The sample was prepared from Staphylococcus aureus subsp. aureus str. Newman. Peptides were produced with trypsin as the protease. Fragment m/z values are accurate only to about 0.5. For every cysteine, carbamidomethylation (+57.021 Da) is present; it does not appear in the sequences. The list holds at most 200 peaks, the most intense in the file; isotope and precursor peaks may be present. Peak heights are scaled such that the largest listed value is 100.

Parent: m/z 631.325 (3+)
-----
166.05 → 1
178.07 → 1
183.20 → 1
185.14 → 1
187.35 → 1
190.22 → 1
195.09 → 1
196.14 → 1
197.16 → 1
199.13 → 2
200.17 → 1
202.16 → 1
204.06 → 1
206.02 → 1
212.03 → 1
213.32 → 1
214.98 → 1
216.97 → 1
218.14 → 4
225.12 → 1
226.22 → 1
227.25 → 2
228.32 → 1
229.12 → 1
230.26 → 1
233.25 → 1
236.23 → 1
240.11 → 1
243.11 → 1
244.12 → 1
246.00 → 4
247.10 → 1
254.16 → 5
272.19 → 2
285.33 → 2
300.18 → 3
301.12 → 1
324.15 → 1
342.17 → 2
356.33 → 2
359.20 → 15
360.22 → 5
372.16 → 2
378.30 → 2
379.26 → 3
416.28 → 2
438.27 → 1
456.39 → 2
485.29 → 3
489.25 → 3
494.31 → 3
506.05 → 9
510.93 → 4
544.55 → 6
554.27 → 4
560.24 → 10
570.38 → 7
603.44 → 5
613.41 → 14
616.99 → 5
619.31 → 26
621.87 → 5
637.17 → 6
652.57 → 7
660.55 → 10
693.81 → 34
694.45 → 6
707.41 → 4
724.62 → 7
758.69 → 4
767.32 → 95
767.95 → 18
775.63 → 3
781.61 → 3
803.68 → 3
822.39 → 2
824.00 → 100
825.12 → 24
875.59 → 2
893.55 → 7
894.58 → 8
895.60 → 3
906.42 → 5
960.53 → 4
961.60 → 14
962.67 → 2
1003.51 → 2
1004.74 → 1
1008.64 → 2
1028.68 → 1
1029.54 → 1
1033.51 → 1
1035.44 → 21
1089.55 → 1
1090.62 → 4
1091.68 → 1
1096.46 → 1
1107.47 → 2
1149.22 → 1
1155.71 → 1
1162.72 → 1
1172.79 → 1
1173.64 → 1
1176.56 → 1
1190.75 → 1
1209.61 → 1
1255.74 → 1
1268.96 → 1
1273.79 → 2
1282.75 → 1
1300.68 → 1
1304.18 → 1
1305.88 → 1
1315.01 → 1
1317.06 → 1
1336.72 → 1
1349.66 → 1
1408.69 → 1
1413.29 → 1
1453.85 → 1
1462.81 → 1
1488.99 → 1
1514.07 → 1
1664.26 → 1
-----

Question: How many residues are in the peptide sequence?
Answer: 16 residues in total.

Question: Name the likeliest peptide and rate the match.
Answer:
1. NMLFIPFK(+8.01)GENVDGHR(+10.01) (0.99)

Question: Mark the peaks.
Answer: {"379.26": "y3 +GHR(+10.01)", "494.31": "y4 +D", "707.41": "y6 +NV", "893.55": "y8 +GE", "693.81": "y12²⁺", "767.32": "y13²⁺ +F", "824.00": "y14²⁺ +L", "246.00": "b2 +NM", "359.20": "b3 +L", "619.31": "b5 +FI", "342.17": "b3-NH3", "489.25": "b4-NH3", "218.14": "a2", "360.22": "b3 iso1"}